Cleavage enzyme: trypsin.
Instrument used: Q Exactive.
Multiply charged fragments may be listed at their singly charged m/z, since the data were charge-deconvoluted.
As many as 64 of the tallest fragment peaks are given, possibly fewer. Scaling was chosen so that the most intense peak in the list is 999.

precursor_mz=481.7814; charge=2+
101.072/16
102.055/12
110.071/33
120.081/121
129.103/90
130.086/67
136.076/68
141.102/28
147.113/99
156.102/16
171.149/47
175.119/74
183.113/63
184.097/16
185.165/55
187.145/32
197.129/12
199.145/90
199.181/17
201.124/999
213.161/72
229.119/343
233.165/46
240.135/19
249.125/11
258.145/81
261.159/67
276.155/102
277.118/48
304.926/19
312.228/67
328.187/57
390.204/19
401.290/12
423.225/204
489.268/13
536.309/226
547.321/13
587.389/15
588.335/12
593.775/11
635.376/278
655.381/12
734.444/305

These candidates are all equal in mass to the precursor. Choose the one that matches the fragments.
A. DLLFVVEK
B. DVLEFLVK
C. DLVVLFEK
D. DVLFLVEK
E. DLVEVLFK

Option C. Per candidate, the matched b and y ions number 6 for A, 3 for B, 8 for C, 5 for D and 5 for E.

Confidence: very high, 99%
Peak assignments: a2 (201.124), b2 (229.119), y6 (734.444), y5 (635.376), y4 (536.309), y3 (423.225), imm. F (120.081), y2 (276.155), y1 (147.113), internal-VV (199.145), y1-H2O (129.103), y2-H2O (258.145), internal-LV (213.161), internal-LVV (312.228), internal-LF (261.159), y1-NH3 (130.086), b3 (328.187), internal-LV-CO (185.165), internal-FE (277.118), internal-VV-CO (171.149), internal-LF-CO (233.165), internal-LFE (390.204), internal-VLFE (489.268), imm. E (102.055), internal-FE-CO (249.125)